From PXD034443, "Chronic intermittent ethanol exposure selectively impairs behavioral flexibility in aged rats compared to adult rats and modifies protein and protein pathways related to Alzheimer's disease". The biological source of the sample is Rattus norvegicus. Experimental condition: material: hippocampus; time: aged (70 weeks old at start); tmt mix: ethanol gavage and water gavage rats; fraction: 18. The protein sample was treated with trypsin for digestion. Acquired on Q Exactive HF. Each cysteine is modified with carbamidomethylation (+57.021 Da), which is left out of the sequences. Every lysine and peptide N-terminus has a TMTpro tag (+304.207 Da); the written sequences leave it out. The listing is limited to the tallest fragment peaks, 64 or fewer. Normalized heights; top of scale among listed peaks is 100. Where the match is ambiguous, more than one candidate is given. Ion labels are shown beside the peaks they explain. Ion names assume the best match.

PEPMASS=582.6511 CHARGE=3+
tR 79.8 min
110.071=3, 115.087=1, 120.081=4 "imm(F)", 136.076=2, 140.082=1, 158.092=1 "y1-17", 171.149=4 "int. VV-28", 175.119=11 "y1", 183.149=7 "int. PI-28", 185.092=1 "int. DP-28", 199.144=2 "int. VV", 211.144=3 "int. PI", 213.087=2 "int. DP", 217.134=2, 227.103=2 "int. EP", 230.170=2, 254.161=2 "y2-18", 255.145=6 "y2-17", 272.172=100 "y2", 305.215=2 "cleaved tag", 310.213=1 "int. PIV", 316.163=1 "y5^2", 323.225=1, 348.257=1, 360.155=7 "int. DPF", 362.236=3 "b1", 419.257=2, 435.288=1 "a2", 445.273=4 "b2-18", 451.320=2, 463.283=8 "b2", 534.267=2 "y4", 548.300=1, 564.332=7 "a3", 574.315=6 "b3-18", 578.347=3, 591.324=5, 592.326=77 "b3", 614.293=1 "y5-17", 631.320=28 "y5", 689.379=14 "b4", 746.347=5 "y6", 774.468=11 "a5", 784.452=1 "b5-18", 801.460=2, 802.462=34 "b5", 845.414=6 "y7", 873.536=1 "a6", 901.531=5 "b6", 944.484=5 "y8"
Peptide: GTEPIVVDPFDPR
Confidence: 0.99
Mods: only the fixed ones; Elemental formula: C73[13C]7H125N17[15N]2O24; Share of listed intensity explained: 93%; Bonds covered: 11 of 12; Protein match: E3 ubiquitin-protein ligase CBL (Cbl, A0A8I6G3R2); Residues: 424-436; Residues the ladder does not order: F10-D11